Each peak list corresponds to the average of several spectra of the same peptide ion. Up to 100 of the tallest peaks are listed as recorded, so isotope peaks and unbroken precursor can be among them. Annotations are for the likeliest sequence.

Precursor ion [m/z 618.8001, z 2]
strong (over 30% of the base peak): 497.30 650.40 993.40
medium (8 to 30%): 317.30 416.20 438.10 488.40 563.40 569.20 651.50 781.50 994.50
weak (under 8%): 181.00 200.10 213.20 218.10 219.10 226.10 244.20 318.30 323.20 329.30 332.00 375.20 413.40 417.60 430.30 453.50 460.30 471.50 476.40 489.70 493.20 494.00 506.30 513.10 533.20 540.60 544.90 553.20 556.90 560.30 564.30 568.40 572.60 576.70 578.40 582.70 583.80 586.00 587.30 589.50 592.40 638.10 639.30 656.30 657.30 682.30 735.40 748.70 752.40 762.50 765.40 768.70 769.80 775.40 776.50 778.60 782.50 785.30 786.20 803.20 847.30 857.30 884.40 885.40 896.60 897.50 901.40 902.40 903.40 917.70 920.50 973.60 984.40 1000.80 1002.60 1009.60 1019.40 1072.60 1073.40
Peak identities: 218.10 = y2; 226.10 = b2-H2O; 244.20 = b2; 317.30 = y3; 416.20 = y4; 438.10 = b4-H2O; 488.40 = y9-H2O++; 497.30 = y9++; 563.40 = y5; 564.30 = y5 isotope; 569.20 = b5-H2O; 587.30 = b5; 650.40 = y6; 651.50 = y6 isotope; 656.30 = b6-H2O; 781.50 = y7; 782.50 = y7 isotope; 896.60 = y8; 897.50 = y8 isotope; 902.40 = b8-H2O; 993.40 = y9; 994.50 = y9 isotope; 1072.60 = b10-H2O; 1073.40 = b10-H2O isotope
Peptide call: ENPDMSFVVAK - 99%
Calculated monoisotopic mass: 1235.5856 Da; Explained intensity: 77%; Organism: Schizosaccharomyces pombe; Order not fixed by the main ion series: E1-N2, A10-K11

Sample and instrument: Origin (species): Schizosaccharomyces pombe. Fragmentation method: CID. Fragments were measured at unit resolution, so match them within 0.5 m/z.